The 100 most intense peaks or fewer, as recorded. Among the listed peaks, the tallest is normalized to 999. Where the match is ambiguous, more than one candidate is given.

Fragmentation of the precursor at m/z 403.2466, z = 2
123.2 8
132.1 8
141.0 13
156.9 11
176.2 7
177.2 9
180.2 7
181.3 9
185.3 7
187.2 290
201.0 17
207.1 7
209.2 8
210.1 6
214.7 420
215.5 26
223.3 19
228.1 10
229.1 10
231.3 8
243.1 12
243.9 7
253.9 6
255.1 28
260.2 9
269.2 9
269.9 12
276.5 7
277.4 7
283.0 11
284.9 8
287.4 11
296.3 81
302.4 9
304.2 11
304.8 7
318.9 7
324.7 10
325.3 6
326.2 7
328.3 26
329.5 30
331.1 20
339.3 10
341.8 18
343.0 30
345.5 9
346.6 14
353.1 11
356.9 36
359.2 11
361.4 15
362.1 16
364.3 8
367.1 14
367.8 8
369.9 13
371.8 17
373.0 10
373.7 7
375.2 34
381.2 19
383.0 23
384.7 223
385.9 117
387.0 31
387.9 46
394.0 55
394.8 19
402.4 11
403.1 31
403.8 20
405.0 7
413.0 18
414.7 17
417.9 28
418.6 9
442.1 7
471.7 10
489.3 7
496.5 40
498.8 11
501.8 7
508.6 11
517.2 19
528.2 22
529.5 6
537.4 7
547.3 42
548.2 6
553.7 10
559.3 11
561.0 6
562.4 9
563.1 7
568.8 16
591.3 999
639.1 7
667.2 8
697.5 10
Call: TIPFLSK
Estimated confidence: about even, 50%
Measured neutral mass: 804.479 Da
Peaks accounted for: 591.3 -> y5 | 296.3 -> y5++ | 187.2 -> a2

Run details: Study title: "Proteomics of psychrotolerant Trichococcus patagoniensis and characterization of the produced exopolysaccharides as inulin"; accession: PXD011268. Material from Trichococcus patagoniensis was analysed. Sample conditions: strain: DSM 18806T; material: cells; treatment: growth at 0 °C; extract: French press lysate, in-gel tryptic digest; fraction: gel slice c. Proteins were subjected to digestion with trypsin. Fragmentation: CID; instrument: LTQ Orbitrap. Fragment tolerance: 0.5 m/z.